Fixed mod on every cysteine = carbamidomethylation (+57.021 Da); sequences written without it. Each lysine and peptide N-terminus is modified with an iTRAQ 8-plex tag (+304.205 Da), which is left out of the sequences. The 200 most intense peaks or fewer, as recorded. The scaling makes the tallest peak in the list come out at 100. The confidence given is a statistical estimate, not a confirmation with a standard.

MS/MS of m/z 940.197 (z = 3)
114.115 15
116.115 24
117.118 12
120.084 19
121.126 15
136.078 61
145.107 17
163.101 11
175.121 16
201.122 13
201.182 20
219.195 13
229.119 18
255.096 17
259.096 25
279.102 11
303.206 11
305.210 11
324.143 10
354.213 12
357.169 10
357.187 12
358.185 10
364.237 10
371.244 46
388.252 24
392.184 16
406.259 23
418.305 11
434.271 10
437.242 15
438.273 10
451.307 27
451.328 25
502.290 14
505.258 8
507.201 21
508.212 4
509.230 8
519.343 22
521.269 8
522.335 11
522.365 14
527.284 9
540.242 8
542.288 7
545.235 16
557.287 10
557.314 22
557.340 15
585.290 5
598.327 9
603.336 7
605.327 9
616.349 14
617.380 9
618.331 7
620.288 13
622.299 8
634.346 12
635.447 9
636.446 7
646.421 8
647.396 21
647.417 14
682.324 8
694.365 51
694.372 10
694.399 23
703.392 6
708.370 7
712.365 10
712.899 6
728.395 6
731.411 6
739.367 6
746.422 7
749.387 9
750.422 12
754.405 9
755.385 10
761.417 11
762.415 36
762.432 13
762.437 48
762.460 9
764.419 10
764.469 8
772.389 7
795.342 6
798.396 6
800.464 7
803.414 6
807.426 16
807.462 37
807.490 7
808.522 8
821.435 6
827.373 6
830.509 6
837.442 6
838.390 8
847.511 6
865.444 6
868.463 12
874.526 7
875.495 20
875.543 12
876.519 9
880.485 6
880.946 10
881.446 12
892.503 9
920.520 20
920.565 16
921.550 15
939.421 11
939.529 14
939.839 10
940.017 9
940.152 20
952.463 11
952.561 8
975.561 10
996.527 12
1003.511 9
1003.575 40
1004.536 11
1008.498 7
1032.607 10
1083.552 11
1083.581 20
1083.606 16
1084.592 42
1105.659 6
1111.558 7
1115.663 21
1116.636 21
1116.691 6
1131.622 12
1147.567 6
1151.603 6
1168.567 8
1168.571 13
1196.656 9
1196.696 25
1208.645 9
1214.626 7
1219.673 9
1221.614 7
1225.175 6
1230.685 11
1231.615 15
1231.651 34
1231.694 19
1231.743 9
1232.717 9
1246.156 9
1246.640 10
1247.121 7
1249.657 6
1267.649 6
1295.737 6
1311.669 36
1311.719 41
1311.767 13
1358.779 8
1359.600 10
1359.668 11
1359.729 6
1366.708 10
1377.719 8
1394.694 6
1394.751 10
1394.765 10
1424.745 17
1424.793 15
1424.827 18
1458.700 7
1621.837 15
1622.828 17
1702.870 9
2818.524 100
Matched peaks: 114.12 (reporter ion) | 116.12 (reporter ion) | 117.12 (reporter ion) | 136.08 (imm Y) | 175.12 (y1) | 305.21 (intact tag) | 354.21 (y3-NH3) | 364.24 (internal LIH) | 371.24 (y3) | 392.18 (internal LDY) | 406.26 (b1) | 519.34 (b2) | 557.31 (y4) | 647.40 (b3) | 694.37 (y5) | 712.90 (y11²⁺) | 762.43 (b4) | 807.46 (y6) | 920.57 (y7) | 1003.58 (b6) | 1083.61 (y8) | 1116.64 (b7) | 1131.62 (b16²⁺) | 1196.70 (y9) | 1231.69 (b8) | 1311.72 (y10) | 1377.72 (b9-NH3) | 1394.75 (b9) | 1424.79 (y11) | 1622.83 (b11) | 1702.87 (y13) | 2818.52 (precursor)
First choice: TLQDLQLDYLDLYLIHWPVR - 99%
Chemical formula: C126[13C]7H204N31[15N]O35
Monoisotopic mass: 2817.5372 Da
Measured neutral mass: 2817.569 Da

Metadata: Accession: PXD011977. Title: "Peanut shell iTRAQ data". Sample species: Arachis hypogaea. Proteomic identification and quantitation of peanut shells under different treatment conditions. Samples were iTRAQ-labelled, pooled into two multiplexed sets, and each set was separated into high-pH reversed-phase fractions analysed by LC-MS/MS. Protease: trypsin. The mass spectrometer used for acquisition was TripleTOF 5600.